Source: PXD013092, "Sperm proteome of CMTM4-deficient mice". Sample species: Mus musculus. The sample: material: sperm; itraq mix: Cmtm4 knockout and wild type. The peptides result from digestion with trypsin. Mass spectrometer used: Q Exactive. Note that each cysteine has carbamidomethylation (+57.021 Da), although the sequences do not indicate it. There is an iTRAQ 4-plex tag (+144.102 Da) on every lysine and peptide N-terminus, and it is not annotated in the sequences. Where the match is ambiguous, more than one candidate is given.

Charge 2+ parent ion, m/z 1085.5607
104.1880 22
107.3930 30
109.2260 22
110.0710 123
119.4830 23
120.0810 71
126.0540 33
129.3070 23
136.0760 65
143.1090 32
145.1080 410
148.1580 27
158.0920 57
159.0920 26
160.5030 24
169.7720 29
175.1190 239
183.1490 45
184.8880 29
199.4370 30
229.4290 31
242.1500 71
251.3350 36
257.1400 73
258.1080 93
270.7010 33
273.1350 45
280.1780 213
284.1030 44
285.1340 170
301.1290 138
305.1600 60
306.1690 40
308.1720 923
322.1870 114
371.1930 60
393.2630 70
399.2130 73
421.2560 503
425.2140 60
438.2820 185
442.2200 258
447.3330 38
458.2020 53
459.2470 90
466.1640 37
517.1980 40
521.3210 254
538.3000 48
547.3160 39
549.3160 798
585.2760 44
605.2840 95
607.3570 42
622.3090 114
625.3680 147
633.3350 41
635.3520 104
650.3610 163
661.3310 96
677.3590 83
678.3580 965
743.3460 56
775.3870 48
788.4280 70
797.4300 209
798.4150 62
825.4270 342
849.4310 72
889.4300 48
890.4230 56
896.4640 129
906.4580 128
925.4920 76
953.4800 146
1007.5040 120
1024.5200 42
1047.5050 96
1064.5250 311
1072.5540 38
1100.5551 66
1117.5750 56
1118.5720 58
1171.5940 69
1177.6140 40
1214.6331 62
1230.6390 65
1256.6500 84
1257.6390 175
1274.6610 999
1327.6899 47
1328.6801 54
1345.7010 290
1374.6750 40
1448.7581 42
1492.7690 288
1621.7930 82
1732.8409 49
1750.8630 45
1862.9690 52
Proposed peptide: YLQEFAPLGTGGGLYHFR
ID confidence: 99%
Also possible: nothing close
Error: -2.8 ppm; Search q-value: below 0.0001; Protein: Mannose-1-phosphate guanylyltransferase regulatory subunit alpha (Gmppa, Q922H4); Residues: 82-99; Taxon: Mus musculus; Order not fixed by the main ion series: G12-L14
Peak identities: 110.0710 imm(H), 120.0810 imm(F), 136.0760 imm(Y), 145.1080 whole tag, 158.0920 y1-NH3+, 175.1190 y1+, 242.1500 int LQ, 257.1400 int HF-CO, 258.1080 int QE, 273.1350 int YH-CO, 280.1780 a1+, 285.1340 int HF, 301.1290 int YH, 305.1600 y2-NH3+, 308.1720 b1+, 322.1870 y2+, 371.1930 int LQE, 393.2630 a2+, 421.2560 b2+, 442.2200 y3-NH3+, 459.2470 y3+, 521.3210 a3+, 549.3160 b3+, 605.2840 y4-NH3+, 622.3090 y4+, 650.3610 a4+, 661.3310 b4-NH3+, 678.3580 b4+, 775.3870 y6-NH3+, 797.4300 a5+, 825.4270 b5+, 849.4310 y7+, 889.4300 y8-NH3+, 896.4640 b6+, 906.4580 y8+, 1007.5040 y9+, 1047.5050 y10-NH3+, 1064.5250 y10+, 1177.6140 y11+, 1256.6500 y12-H2O+, 1257.6390 y12-NH3+, 1274.6610 y12+, 1327.6899 y13-H2O+, 1328.6801 y13-NH3+, 1345.7010 y13+, 1492.7690 y14+, 1732.8409 y16-NH3+, 1862.9690 y17+